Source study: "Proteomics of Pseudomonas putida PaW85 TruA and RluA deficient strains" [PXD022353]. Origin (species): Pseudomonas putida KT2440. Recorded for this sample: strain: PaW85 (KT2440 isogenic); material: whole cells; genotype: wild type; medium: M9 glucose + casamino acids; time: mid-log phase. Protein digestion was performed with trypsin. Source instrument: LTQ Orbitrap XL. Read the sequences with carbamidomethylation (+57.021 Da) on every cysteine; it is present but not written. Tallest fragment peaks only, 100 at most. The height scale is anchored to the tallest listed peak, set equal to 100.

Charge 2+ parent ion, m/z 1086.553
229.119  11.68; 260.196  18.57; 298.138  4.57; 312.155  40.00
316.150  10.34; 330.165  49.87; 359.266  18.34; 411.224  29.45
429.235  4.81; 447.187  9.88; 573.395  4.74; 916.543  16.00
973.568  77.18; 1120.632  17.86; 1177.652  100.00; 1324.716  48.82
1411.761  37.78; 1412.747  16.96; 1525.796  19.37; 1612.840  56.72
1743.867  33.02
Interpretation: IDTVMSNSFGFGGTNATLVLK
P(correct): 99%
PTMs: none | Elemental formula: C96H154N24O31S | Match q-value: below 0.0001 | Protein: 3-oxoacyl-[acyl-carrier-protein] synthase 1 (fabB, Q88FC3) | Location: 381-401 | Organism: Pseudomonas putida | Observed mass: 2171.091 Da | Order not fixed by the main ion series: I1-D2, G13-A16, T17-L18, L20-K21
What each peak is: b2 (229.119), y2 (260.196), int(DTV-H2O) (298.138), b3-H2O (312.155), int(DTV) (316.150), b3 (330.165), y3 (359.266), b4-H2O (411.224), b4 (429.235), int(DTVM) (447.187), y5 (573.395), y9 (916.543), y10 (973.568), y11 (1120.632), y12 (1177.652), y13 (1324.716), y14 (1411.761), y15 (1525.796), y16 (1612.840), y17 (1743.867)